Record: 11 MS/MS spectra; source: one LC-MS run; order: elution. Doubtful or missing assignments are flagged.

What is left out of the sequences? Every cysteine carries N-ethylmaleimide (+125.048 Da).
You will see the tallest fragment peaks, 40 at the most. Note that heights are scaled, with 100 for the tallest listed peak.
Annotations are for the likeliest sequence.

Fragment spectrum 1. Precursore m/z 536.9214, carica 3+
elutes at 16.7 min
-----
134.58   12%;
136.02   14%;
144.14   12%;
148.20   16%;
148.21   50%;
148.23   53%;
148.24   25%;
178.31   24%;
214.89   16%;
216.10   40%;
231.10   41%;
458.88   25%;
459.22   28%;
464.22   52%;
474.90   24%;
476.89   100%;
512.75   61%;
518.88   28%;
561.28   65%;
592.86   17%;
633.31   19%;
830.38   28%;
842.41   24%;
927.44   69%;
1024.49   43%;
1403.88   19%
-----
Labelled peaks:
  216.10 b2
  464.22 y9²⁺
  512.75 y10²⁺
  561.28 y11²⁺
  633.31 y13²⁺
  830.38 y8
  927.44 y9
  1024.49 y10
Peptide call: SQQSGPPPPGGHYSGR [high, 90%]
Elemental formula: C68H101N23O23

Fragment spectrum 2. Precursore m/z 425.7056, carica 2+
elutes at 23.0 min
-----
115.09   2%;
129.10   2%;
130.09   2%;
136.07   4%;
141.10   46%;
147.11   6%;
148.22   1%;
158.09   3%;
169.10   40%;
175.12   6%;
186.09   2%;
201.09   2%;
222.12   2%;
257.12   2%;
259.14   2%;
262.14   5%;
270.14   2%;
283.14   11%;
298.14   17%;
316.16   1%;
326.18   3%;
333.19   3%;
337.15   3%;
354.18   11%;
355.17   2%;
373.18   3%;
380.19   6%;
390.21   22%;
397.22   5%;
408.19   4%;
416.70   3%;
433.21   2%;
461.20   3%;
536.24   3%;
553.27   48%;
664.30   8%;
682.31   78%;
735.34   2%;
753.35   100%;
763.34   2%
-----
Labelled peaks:
  136.07 immonium Y
  141.10 a2
  158.09 y1-NH3
  169.10 b2
  175.12 y1
  201.09 internal-AE
  259.14 y2-NH3
  270.14 a3
  298.14 b3
  316.16 y3-NH3
  333.19 y3
  373.18 y4-NH3
  390.21 y4
  416.70 parent-H2O²⁺
  433.21 a4
  461.20 b4
  536.24 y5-NH3
  553.27 y5
  664.30 y6-H2O
  682.31 y6
  735.34 y7-H2O
  753.35 y7
Peptide call: PAEYGGTR [very high, 99%]
Elemental formula: C36H55N11O13

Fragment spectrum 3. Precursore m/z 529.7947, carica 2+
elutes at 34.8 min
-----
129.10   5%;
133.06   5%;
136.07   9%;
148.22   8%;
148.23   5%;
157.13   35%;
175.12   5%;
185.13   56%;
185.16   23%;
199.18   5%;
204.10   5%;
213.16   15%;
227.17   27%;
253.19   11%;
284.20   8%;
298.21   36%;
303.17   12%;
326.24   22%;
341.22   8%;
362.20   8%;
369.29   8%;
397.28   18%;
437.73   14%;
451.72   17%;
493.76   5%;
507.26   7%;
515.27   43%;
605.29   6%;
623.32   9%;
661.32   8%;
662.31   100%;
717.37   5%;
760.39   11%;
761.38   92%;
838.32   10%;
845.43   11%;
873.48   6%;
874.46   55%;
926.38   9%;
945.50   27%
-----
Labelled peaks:
  129.10 y1-H2O
  157.13 a2
  185.13 b2
  185.16 internal-IV-CO
  213.16 internal-IV
  284.20 internal-AIV
  298.21 b3
  341.22 internal-AIVG
  362.20 y4
  369.29 a4
  397.28 b4
  437.73 y9²⁺
  605.29 y6
  662.31 y7
  761.38 y8
  874.46 y9
  945.50 y10
Peptide call: IAIVGQN(deam)GTGK [high, 90%]; or IAIVGQ(deam)NGTGK [very low, 5%]
The site of the modification is ambiguous.
Elemental formula: C45H79N13O16

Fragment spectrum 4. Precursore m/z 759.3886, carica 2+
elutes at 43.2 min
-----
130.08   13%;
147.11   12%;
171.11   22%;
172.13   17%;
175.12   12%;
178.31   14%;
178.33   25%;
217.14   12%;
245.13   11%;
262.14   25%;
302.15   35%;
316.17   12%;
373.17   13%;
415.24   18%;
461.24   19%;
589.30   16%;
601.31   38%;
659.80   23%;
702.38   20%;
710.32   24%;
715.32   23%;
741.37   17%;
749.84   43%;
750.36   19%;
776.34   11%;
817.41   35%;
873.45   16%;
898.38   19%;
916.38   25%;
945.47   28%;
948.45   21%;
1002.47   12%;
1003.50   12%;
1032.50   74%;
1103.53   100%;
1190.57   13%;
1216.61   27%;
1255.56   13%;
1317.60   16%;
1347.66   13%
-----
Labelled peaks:
  171.11 b2
  175.12 y1
  217.14 internal-ML-CO
  245.13 internal-ML
  302.15 b3
  316.17 internal-MLA
  415.24 b4
  461.24 y4
  589.30 y5
  702.38 y6
  817.41 y7
  945.47 y8
  1032.50 y9
  1103.53 y10
  1347.66 y12
Peptide call: AVMLASQN(deam)IQTGQR [very high, 98%]
Elemental formula: C62H108N20O22S

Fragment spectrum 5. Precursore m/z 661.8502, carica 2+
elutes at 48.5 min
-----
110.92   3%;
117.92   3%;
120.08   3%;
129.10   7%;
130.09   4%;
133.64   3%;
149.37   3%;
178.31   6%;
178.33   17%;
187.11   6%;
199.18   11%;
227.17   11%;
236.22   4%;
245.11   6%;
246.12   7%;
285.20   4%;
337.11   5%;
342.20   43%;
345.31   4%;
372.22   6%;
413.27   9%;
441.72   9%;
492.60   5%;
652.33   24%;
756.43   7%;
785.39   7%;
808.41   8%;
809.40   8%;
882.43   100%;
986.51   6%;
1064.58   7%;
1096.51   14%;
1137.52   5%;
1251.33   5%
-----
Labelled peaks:
  129.10 y1-H2O
  130.09 y1-NH3
  199.18 a2
  227.17 b2
  342.20 b3
  441.72 y9²⁺
  785.39 y8
  882.43 y9
  1096.51 y11
Peptide call: LLDVPGPNDSPAK [moderate, 80%]; or something unlisted [very low, 20%]

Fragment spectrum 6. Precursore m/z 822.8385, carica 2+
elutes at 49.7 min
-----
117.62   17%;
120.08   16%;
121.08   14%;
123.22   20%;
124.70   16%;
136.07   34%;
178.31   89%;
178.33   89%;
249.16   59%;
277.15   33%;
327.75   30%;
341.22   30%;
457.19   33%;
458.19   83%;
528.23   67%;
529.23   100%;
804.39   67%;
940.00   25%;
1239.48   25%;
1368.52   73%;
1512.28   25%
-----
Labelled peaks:
  120.08 immonium F
  136.07 immonium Y
  249.16 a2
  277.15 b2
  1239.48 y9
  1368.52 y10
Peptide call: IYEDDQFEETCK [low, 60%]; or something unlisted [low, 40%]

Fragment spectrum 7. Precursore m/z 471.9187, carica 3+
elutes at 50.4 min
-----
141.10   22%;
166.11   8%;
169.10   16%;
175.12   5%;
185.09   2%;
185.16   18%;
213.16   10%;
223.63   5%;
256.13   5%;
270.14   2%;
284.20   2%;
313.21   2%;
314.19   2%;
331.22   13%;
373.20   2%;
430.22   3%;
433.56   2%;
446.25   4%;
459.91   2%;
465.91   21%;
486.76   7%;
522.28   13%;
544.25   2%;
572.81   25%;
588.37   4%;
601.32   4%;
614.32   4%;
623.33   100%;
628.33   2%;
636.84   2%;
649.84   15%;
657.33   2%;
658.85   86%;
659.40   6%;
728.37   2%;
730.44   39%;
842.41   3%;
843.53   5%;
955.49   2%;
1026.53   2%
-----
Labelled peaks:
  141.10 a2
  166.11 y2²⁺
  169.10 b2
  175.12 y1
  223.63 y3²⁺
  270.14 b3
  313.21 y2-H2O
  314.19 y2-NH3
  331.22 y2
  373.20 y6²⁺
  430.22 y7²⁺
  446.25 y3
  465.91 parent-H2O³⁺
  486.76 y8²⁺
  522.28 y9²⁺
  544.25 y4-NH3
  572.81 y10²⁺
  614.32 y11-H2O²⁺
  623.33 y11²⁺
  649.84 y12-H2O²⁺
  657.33 y5-NH3
  658.85 y12²⁺
  842.41 y7-NH3
  955.49 y8-NH3
  1026.53 y9-NH3
Peptide call: PATTALNALDDRR [very high, 99%]
Elemental formula: C58H100N20O21

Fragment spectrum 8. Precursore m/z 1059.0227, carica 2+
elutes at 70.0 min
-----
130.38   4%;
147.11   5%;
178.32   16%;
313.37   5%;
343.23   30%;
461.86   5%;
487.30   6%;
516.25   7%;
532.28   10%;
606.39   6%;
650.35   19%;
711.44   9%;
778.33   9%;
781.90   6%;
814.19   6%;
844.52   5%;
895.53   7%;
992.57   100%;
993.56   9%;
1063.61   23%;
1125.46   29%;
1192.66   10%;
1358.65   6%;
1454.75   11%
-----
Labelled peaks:
  147.11 y1
  343.23 y3
  516.25 b5-H2O
  711.44 y7
  778.33 b7
  895.53 y9
  992.57 y10
  1063.61 y11
  1125.46 b10
  1192.66 y12
  1454.75 y14
Peptide call: PSTFTEDFEAPPSPSAIPVK [high, 90%]
Elemental formula: C97H145N21O32

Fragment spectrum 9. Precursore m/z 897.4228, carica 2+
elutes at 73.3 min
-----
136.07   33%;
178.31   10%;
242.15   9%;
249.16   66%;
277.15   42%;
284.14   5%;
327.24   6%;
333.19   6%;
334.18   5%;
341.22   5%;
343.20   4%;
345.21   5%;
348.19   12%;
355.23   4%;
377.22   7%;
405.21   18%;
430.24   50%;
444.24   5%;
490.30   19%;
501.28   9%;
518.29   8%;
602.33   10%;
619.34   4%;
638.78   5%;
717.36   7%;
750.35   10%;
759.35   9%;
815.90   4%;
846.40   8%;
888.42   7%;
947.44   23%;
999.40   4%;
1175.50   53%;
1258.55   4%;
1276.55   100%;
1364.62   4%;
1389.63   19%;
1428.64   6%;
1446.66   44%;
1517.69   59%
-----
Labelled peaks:
  136.07 immonium Y
  242.15 internal-LAG
  249.16 a2
  277.15 b2
  284.14 internal-PW
  333.19 y2
  343.20 internal-AGLT
  348.19 b3
  355.23 internal-LAGL
  377.22 a4
  405.21 b4
  430.24 y3
  490.30 a5
  501.28 y4
  518.29 b5
  602.33 y5
  619.34 b6
  638.78 y10²⁺
  717.36 y6
  750.35 y13-H2O²⁺
  759.35 y13²⁺
  815.90 y14²⁺
  846.40 y7
  888.42 parent-H2O²⁺
  947.44 y8
  1175.50 y9
  1258.55 y10-H2O
  1276.55 y10
  1389.63 y11
  1428.64 y12-H2O
  1446.66 y12
  1517.69 y13
Peptide call: YLAGLTCTEDTAPWK [very high, 99%]
Elemental formula: C81H120N18O26S

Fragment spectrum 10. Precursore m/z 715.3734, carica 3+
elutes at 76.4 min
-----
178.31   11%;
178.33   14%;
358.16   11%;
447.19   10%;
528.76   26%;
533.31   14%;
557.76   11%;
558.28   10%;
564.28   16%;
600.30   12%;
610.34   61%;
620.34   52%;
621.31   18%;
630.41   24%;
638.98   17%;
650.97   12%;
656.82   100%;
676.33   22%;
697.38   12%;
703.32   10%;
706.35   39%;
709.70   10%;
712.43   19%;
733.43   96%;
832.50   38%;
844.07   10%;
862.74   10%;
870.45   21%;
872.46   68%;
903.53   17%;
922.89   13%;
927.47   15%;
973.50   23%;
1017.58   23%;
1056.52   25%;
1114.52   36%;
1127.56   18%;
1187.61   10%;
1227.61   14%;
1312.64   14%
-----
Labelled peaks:
  447.19 internal-PYGE
  528.76 b9²⁺
  533.31 y5
  564.28 b10²⁺
  610.34 b5
  620.34 y6
  621.31 b11²⁺
  656.82 b12²⁺
  706.35 b13²⁺
  709.70 parent-NH3³⁺
  733.43 y7
  832.50 y8
  870.45 b7
  903.53 y9
  927.47 b8
  1017.58 y10
  1056.52 b9
  1127.56 b10
  1312.64 b12
Peptide call: RNPELPYGEANAVLSTLSGR [very high, 99%]
Elemental formula: C92H150N28O31

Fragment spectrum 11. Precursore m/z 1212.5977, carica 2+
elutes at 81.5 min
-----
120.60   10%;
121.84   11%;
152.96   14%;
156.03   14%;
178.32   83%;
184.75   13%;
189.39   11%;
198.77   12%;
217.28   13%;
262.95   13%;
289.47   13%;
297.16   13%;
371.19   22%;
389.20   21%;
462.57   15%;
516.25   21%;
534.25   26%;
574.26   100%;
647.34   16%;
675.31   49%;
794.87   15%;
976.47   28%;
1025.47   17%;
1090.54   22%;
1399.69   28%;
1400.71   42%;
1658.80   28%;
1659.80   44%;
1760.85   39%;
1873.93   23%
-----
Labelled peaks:
  371.19 b4-H2O
  389.20 b4
  534.25 b5-H2O
  574.26 y5
  647.34 b6-H2O
  675.31 y6
  976.47 y9
  1025.47 b10
  1658.80 y16
  1659.80 y16 iso1
Peptide call: STVTYLTGDSPNVLTSLTPGHTY [high, 90%]
Elemental formula: C107H166N26O38

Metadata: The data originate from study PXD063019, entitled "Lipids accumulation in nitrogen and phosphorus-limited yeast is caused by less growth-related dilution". The study covers Yarrowia lipolytica and Rhodotorula toruloides. Digested with trypsin. The technique used to fragment the peptides was HCD.